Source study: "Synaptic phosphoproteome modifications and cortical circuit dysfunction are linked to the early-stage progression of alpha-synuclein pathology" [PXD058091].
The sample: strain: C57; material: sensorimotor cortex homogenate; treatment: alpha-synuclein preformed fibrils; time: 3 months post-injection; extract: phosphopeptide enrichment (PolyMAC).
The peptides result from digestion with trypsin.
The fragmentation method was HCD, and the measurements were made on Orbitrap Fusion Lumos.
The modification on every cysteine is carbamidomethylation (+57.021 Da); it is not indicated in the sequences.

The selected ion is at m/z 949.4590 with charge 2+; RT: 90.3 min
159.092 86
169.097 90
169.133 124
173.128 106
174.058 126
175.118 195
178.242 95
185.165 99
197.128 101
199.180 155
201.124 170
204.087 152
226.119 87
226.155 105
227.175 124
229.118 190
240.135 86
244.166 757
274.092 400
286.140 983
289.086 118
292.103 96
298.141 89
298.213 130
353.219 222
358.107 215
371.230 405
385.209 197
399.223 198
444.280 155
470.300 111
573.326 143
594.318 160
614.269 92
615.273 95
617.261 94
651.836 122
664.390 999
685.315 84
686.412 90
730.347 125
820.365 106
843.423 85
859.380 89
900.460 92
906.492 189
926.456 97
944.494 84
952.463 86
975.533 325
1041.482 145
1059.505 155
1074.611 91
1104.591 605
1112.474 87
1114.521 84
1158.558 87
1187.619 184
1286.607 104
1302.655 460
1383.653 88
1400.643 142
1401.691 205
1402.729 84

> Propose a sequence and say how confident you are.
{"LDGLVDT(+79.97)PTGYIESLPK": "fairly confident, 90%"}

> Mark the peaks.
a2 201.12, y2-H2O 226.16, b2 229.12, y2 244.17, b3 286.14, a4 371.23, int DGLV 385.21, b4 399.22, y4 444.28, y5 573.33, y11-H3PO4++ 594.32, y12-H3PO4++ 651.84, y6 686.41, y8 906.49, y10 1104.59, y11-H3PO4 1187.62, y12-H3PO4 1302.66, y12 1400.64

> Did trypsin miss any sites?
No missed cleavages.